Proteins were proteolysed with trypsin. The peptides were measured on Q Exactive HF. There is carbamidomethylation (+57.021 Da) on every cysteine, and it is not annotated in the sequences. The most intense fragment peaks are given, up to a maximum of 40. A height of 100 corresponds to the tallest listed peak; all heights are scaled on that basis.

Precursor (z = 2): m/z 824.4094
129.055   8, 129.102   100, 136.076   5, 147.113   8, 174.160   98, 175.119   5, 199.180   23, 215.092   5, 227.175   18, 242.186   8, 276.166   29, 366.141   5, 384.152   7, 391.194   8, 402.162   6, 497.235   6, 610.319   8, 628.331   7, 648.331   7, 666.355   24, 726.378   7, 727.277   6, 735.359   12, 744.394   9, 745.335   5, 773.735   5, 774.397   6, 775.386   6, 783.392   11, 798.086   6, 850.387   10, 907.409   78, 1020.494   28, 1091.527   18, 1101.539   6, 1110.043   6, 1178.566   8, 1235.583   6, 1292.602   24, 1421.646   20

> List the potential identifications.
LLEGGSAIGDSSAVDTR 99%

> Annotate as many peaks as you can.
  175.119 y1
  199.180 a2
  227.175 b2
  276.166 y2
  391.194 y3
  610.319 b7-18
  628.331 b7
  648.331 y6
  735.359 y7
  850.387 y8
  907.409 y9
  1020.494 y10
  1091.527 y11
  1178.566 y12
  1235.583 y13
  1292.602 y14
  1421.646 y15

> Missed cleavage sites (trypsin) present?
No site was missed.

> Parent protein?
Aspartokinase (HOM3, A0A1D8PMB8), residues 521 to 537.

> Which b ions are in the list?
b2 and b7.

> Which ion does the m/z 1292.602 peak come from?
At m/z 1292.602 the ion is y14, which denotes the last 14 residues (GGSAIGDSSAVDTR), charge 1+.